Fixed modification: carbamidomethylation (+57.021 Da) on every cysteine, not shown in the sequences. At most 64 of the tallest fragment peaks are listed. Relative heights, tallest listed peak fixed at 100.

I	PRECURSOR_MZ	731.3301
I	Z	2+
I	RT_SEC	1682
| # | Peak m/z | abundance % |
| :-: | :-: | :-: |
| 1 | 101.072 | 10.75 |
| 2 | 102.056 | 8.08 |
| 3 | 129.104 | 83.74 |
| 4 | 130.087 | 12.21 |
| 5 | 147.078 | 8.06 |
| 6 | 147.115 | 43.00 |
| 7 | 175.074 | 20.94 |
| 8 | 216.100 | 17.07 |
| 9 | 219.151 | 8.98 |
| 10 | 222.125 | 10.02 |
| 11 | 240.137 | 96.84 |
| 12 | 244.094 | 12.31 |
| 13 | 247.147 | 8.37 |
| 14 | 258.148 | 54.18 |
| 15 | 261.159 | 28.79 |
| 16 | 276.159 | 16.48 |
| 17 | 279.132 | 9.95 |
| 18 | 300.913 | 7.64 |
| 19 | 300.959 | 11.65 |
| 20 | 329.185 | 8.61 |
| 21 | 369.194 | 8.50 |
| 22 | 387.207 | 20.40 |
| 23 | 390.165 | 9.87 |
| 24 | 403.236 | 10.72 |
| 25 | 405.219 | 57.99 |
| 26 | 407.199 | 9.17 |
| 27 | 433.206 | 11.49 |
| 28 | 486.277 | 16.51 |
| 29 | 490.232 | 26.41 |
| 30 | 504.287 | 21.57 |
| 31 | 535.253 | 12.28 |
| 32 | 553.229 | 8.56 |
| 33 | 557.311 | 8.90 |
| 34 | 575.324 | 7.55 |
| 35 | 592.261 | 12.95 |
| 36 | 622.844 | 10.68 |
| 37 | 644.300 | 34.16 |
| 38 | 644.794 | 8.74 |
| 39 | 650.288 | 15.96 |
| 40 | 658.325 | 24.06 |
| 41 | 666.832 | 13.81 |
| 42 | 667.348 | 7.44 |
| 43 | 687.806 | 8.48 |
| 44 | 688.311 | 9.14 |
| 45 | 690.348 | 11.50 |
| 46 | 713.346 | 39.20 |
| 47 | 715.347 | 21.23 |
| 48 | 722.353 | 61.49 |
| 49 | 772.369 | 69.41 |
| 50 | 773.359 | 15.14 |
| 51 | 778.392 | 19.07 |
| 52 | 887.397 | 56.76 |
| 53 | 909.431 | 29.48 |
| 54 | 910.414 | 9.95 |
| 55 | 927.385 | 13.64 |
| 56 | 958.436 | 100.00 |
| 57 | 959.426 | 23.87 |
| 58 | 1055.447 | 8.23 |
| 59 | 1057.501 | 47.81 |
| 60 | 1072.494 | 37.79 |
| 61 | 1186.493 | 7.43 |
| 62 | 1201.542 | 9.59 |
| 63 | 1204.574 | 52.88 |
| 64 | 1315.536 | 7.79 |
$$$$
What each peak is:
y1: 147.115
y2: 276.159
y3: 407.199
y4: 535.253
y5: 650.288
y6: 778.392
y7: 909.431
y8: 1072.494
y10++: 644.300
y11++: 687.806
b2: 175.074
b4: 390.165
b5: 553.229
b8: 927.385
b9: 1055.447
b10: 1186.493
b11: 1315.536
y1-H2O: 129.104
y1-NH3: 130.087
y2-H2O: 258.148
y9-NH3++: 592.261
b3-H2O: 244.094
a2: 147.078
imm Q: 101.072
imm E: 102.056
y11++ isotope: 688.311
First choice: SSSQYMKDQMEK
Match probability: 0.99
Alternatives: n/a
Modified residues: none | Molecular formula: C59H96N16O23S2 | Calculated monoisotopic mass: 1460.6276 Da | Explained intensity: 34% | Backbone bonds with an ion: 10 of 11 | From protein: Peptide ABC transporter substrate-binding protein (oppA, A0A1D2KMJ9) | Protein's organism: Brochothrix thermosphacta | Neutral mass: 1460.646 Da | Stretches of unproven order: S3-Q4

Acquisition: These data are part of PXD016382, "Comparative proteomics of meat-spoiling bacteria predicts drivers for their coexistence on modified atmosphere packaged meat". Experimental condition: material: bacterial cells; medium: meat simulation medium; time: exponential growth phase. Cleaved with trypsin. The mass spectrometer used was Q Exactive HF-X, with HCD as the fragmentation method.